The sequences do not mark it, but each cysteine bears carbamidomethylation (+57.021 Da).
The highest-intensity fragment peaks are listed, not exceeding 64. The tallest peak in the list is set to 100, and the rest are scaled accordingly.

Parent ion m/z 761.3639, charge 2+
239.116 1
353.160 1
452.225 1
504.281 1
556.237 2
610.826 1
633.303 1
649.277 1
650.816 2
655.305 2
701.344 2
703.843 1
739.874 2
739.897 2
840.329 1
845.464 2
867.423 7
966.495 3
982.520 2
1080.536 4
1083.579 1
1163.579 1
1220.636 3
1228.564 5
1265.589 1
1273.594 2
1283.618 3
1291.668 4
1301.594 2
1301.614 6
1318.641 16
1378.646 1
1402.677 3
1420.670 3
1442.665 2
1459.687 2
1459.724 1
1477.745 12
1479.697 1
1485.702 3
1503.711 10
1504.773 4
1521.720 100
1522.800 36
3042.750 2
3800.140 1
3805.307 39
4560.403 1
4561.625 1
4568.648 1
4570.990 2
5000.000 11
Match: DDAHTHYHTVIGR (fairly high)
Mods: none
Elemental formula: C65H96N22O21
Calculated mass: 1520.7120 Da
Share of listed intensity explained: 36%
Backbone bonds with an ion: 7 of 12
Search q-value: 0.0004
Precursor neutral mass: 1520.713 Da
Order not shown by the fragments: H8-R13
Peak assignments:
mz,ion
610.826,y10 2+
703.843,y12 2+
840.329,b7
845.464,y7
982.520,y8
1083.579,y9
1220.636,y10
1291.668,y11
1521.720,precursor

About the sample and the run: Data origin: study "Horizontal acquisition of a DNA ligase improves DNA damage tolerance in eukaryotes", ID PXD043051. The specimen is from Adineta vaga. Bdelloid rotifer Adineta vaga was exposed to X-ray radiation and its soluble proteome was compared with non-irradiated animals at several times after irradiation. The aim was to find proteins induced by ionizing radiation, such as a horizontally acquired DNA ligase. Conditions of this sample: material: whole animal soluble protein extract. Proteolysis: trypsin. Source instrument: timsTOF Pro.